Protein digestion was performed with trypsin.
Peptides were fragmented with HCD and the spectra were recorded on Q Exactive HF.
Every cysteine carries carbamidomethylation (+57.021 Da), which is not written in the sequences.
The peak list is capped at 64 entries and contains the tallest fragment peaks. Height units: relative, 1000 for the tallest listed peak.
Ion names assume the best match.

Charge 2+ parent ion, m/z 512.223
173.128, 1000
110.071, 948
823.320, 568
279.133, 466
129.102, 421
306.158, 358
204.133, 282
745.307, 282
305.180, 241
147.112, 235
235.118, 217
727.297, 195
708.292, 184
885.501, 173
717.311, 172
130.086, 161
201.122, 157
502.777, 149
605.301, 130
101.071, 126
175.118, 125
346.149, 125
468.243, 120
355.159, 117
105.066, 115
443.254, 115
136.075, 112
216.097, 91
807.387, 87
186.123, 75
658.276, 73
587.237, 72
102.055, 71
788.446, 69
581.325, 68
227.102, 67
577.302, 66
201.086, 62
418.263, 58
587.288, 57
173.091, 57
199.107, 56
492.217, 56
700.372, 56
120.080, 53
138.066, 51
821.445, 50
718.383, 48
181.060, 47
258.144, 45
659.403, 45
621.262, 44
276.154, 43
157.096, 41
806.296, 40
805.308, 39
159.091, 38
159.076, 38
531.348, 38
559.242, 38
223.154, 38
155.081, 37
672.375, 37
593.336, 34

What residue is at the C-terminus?
Arginine, i.e. R.

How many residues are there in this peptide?
Number of residues: 9.

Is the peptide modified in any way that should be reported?
No, none to report.

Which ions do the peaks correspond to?
- y1, 175.118
- y2, 306.158
- y5, 621.262
- y6, 708.292
- y7, 823.320
- b2, 201.122
- y7-H2O, 805.308
- y7-NH3, 806.296
- a2, 173.128
- Imm-E, 102.055

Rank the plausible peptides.
  TVDSAEDMR: confident, 99%

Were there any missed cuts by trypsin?
None present.